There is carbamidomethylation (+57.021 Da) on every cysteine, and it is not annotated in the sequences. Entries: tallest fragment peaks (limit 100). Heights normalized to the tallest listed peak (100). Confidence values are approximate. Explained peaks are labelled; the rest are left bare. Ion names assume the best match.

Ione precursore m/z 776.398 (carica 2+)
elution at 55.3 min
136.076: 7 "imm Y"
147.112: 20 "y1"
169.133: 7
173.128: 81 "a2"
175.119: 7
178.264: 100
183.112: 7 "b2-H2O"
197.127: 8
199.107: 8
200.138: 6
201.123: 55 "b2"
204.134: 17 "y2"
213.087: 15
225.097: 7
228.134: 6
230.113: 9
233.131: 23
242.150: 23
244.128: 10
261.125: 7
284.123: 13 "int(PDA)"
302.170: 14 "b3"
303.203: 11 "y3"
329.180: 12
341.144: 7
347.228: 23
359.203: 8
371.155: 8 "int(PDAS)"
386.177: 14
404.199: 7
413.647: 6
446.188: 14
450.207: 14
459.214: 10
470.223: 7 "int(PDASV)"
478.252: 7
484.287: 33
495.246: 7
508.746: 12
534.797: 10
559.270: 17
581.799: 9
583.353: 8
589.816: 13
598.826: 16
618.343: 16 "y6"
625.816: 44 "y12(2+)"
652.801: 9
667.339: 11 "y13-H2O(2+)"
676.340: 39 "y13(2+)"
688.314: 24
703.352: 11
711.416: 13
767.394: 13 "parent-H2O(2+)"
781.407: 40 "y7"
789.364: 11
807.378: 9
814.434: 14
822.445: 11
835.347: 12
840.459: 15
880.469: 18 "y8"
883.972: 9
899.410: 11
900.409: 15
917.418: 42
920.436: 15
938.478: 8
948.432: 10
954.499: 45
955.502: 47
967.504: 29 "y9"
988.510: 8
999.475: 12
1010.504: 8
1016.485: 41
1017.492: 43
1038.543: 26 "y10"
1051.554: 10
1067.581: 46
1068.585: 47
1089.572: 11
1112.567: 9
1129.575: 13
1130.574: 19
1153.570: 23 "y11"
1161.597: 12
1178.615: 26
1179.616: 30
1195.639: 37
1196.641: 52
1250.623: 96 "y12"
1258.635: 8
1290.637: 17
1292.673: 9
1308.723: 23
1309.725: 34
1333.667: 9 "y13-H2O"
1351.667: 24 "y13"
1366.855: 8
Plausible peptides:
1. TVTPDASVYSDIVGK (very strong)
Theoretical neutral mass: 1550.7828 Da
Bond coverage: 11 of 14
Protein match: TBC1 domain family member 24 (TBC1D24, A0A2I3M1U7)
Measured neutral mass: 1550.781 Da
Stretches of unproven order: T1-V2, S10-I12
Likely co-fragmented peptide: SDKDLETQVIQLNEQVHSLK, 3+, precursor 775.41. Ions: 347.228 (y3), 446.188 (b4), 484.287 (y4), 559.270 (b5), 583.353 (y5), 688.314 (b6), 711.416 (y6), 789.364 (b7), 840.459 (y7), 917.418 (b8), 954.499 (y8), 1016.485 (b9), 1067.581 (y9), 1129.575 (b10), 1195.639 (y10), 1308.723 (y11)

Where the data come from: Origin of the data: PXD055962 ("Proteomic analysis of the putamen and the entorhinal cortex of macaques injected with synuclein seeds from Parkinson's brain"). Recorded for this sample: organism: Papio (baboon). Protease used: trypsin. Acquired on Orbitrap Fusion Lumos with HCD.